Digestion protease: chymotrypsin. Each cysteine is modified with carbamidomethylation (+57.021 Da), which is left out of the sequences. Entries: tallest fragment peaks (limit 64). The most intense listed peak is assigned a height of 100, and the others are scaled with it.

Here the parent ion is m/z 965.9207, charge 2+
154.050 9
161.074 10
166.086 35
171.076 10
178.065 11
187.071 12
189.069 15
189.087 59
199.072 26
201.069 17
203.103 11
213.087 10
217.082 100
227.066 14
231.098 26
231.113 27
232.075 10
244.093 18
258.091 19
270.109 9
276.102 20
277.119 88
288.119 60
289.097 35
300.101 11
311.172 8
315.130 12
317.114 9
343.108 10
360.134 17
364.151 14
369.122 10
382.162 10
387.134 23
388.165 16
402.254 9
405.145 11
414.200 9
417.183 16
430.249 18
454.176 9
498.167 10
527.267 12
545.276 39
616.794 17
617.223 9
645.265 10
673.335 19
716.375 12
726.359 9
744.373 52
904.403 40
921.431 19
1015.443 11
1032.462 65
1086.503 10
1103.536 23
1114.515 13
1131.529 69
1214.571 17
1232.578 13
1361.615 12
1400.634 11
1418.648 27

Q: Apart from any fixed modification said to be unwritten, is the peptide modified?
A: None.

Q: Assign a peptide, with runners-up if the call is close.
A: KMGLDQACQVTEGMSEF
Match confidence: confident

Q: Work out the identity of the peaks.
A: [(161.074, "int. MG-28"), (166.086, "y1"), (187.071, "int. EG"), (189.069, "int. MG"), (189.087, "int. SE-28"), (199.072, "int. SE-18"), (203.103, "int. TE-28"), (213.087, "int. TE-18"), (217.082, "int. SE"), (231.098, "int. TE"), (232.075, "int. AC"), (244.093, "int. DQ"), (258.091, "int. GMS-18"), (270.109, "int. TEG-18"), (276.102, "int. GMS"), (277.119, "y2-18"), (288.119, "int. TEG"), (289.097, "int. CQ"), (315.130, "int. DQA"), (360.134, "int. QAC"), (364.151, "y3-18"), (382.162, "y3"), (388.165, "int. CQV"), (402.254, "a4"), (405.145, "int. EGMS"), (414.200, "int. GLDQ"), (417.183, "int. MGLD"), (430.249, "b4"), (527.267, "b5-18"), (545.276, "b5"), (616.794, "b11(2+)"), (673.335, "b6"), (716.375, "a7"), (726.359, "b7-18"), (744.373, "b7"), (904.403, "b8"), (1015.443, "b9-17"), (1032.462, "b9"), (1103.536, "a10"), (1131.529, "b10"), (1214.571, "b11-18"), (1232.578, "b11"), (1361.615, "b12"), (1400.634, "b13-18"), (1418.648, "b13")]

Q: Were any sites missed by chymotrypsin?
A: Uncut after L4; total 1.

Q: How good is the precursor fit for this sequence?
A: The deviation from the calculated m/z of 965.9208 is -0.1 ppm.

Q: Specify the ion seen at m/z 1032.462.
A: m/z 1032.462: b9, the first 9 residues (KMGLDQACQ), charge 1+.

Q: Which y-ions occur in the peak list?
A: y1 and y3.